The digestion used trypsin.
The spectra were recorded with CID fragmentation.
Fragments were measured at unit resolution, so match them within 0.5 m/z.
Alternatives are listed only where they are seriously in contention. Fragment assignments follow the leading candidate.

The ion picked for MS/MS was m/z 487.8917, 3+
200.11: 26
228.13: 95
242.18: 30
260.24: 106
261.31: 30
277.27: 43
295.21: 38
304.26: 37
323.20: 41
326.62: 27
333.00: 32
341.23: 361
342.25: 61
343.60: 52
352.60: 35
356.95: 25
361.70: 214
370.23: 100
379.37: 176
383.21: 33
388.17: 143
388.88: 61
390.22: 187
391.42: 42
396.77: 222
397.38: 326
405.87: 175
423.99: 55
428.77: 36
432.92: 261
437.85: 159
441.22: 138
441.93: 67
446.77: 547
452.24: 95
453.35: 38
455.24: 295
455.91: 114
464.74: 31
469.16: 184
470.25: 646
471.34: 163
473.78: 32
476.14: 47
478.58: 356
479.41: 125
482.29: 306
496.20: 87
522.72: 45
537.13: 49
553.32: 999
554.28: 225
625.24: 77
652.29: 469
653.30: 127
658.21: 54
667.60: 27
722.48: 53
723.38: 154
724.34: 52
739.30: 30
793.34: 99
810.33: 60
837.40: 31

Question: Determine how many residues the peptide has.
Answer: The peptide is 13 residues long.

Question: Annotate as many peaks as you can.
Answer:
- 390.22: y4+
- 553.32: y5+
- 652.29: y6+
- 723.38: y7+
- 837.40: y8+
- 496.20: b4+
- 625.24: b5+
- 739.30: b6+
- 370.23: b6++
- 810.33: b7+
- 405.87: b7++
- 455.24: b8++
- 482.29: prec-H2O+++
- 391.42: y4+ 13C
- 554.28: y5+ 13C
- 653.30: y6+ 13C
- 724.34: y7+ 13C

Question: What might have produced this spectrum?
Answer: HKDDENAVYGGEK, probability 99%

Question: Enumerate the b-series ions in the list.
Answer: b4, b5, b6, b7 and b8.